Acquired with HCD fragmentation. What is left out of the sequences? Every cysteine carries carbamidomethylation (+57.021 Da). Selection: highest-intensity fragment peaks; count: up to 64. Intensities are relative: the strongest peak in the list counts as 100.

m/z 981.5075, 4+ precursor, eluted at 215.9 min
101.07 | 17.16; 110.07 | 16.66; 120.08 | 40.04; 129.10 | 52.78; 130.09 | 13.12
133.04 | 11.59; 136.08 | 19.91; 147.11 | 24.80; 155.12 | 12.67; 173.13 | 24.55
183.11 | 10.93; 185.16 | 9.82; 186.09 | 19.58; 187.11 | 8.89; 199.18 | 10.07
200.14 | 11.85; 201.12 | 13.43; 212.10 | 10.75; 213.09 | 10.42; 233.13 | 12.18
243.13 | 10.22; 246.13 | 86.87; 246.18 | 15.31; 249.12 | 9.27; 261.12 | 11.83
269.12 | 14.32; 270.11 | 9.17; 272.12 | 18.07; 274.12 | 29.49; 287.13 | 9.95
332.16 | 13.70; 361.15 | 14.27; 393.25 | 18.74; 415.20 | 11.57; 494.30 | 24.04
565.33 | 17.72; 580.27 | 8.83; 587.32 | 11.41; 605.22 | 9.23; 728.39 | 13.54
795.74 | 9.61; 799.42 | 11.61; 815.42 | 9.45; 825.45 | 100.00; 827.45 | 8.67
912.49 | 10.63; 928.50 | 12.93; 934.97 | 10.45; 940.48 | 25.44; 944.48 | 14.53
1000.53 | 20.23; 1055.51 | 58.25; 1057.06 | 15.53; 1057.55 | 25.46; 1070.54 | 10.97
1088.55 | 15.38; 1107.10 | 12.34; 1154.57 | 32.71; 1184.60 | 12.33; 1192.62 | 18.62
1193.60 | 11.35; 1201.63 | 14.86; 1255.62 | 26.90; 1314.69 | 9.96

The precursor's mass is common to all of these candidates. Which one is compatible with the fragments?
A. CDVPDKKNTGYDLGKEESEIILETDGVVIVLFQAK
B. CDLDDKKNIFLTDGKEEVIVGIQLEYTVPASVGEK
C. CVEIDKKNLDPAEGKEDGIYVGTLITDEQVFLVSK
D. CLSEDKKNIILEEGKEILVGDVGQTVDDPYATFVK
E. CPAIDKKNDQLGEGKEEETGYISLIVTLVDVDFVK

CLSEDKKNIILEEGKEILVGDVGQTVDDPYATFVK, listed as D.

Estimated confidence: confident
Matched peaks: 101.07 (Q immonium) | 120.08 (F immonium) | 129.10 (y1-H2O) | 130.09 (y1-NH3) | 133.04 (a1) | 136.08 (Y immonium) | 147.11 (y1) | 173.13 (internal-LS-CO) | 183.11 (internal-LS-H2O) | 186.09 (internal-GQ) | 201.12 (internal-LS) | 213.09 (internal-DP) | 233.13 (internal-PY-CO) | 243.13 (internal-LE) | 246.13 (a2) | 246.18 (y2) | 249.12 (internal-TF) | 261.12 (internal-PY) | 269.12 (internal-GQT-H2O) | 272.12 (internal-VGD) | 274.12 (b2) | 287.13 (internal-GQT) | 332.16 (internal-PYA) | 361.15 (b3) | 393.25 (y3) | 494.30 (y4) | 565.33 (y5) | 580.27 (internal-PYATF) | 605.22 (b5) | 728.39 (y6) | 815.42 (b14^2) | 825.45 (y7) | 934.97 (b16-H2O^2) | 940.48 (y8) | 1000.53 (b17^2) | 1055.51 (y9) | 1057.06 (b18^2) | 1070.54 (b9-H2O) | 1088.55 (b9) | 1154.57 (y10) | 1184.60 (b10-NH3) | 1192.62 (b21^2) | 1201.63 (b10) | 1255.62 (y11) | 1314.69 (b11)